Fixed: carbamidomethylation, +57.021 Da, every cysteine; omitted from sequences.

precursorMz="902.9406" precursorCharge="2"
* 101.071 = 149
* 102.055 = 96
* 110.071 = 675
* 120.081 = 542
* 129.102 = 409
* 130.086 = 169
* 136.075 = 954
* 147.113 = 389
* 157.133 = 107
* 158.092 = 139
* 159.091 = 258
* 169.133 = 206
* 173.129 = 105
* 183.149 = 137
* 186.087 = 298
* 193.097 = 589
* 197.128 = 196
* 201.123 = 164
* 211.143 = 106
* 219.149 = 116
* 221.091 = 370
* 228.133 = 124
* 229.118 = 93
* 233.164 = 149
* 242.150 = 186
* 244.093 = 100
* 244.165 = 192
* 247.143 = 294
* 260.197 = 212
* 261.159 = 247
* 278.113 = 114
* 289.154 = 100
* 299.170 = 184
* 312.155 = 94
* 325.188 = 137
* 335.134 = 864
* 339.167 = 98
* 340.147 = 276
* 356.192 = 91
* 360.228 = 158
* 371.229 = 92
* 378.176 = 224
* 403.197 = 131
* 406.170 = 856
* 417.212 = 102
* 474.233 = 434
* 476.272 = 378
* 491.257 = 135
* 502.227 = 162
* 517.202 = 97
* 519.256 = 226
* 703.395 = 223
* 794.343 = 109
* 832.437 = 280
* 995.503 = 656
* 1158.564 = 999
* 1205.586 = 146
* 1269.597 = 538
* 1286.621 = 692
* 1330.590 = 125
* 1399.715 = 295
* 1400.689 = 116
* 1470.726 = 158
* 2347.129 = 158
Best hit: GYNALQYYENLSELK [99%]
Modifications: none
Calculated mass: 1803.8679 Da
Explained intensity: 67%
Cleavages seen: 11 of 14
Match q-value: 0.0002
Protein: Glycogen phosphorylase, liver form isoform X2 (pygl, A0AC58H0W7)
Observed mass: 1803.867 Da
Identified fragments:
Imm-Q: 101.071
Imm-E: 102.055
y1-H2O: 129.102
y1-NH3: 130.086
Imm-Y: 136.075
y1: 147.113
int. NA-CO: 158.092
int. LS-CO: 173.129
int. NA: 186.087
a2: 193.097
int. LS: 201.123
b2: 221.091
int. NL: 228.133
int. LQ: 242.150
int. EN: 244.093
y2: 260.197
int. YN: 278.113
int. NAL: 299.170
b3: 335.134
y3-H2O: 371.229
a4: 378.176
b4: 406.170
y4: 476.272
a5: 491.257
b5-NH3: 502.227
b5: 519.256
y6: 703.395
y7: 832.437
y8: 995.503
y9: 1158.564
y10-NH3: 1269.597
y10: 1286.621
y11: 1399.715
y12: 1470.726

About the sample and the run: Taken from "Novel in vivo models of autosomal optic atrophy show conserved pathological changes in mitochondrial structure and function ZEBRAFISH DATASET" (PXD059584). Taxonomy: Danio rerio. The sample: material: larval heads. The digesting enzyme was trypsin. Run on Q Exactive. Fragments with a clear isotope pattern were recalculated as singly charged ions.